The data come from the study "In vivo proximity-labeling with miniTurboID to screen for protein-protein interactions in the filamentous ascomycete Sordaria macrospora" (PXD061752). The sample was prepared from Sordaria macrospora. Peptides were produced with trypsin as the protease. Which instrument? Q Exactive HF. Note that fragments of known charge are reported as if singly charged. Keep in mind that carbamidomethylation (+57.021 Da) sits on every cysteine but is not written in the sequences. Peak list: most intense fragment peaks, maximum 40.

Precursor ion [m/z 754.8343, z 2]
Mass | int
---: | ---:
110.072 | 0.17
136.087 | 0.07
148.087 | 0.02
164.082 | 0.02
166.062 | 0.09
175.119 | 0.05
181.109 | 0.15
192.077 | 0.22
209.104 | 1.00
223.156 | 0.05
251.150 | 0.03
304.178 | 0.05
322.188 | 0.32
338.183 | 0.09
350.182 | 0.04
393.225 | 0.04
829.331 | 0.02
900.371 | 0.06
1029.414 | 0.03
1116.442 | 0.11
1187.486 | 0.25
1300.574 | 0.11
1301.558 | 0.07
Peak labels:
ion	m/z
imm H	110.072
y1	175.119
a2	181.109
b2	209.104
int HI-28	223.156
int HI	251.150
b3-18	304.178
b3	322.188
y2	338.183
b4	393.225
y6	829.331
y7	900.371
y8	1029.414
y9	1116.442
y10	1187.486
y11	1300.574
Candidates:
1. AHIASEACMAEYR, very strong, 99%
Formula: C62H97N19O21S2
Theoretical neutral mass: 1507.6548 Da
Error: -0.5 ppm
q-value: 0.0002
Protein match: Biotin carboxylase (SMACR_09567, A0A8S8ZG96)
Residues: 581-593
Protein's organism: Sordaria macrospora
Observed mass: 1507.654 Da
Order taken from the database: A1-H2, C8-E11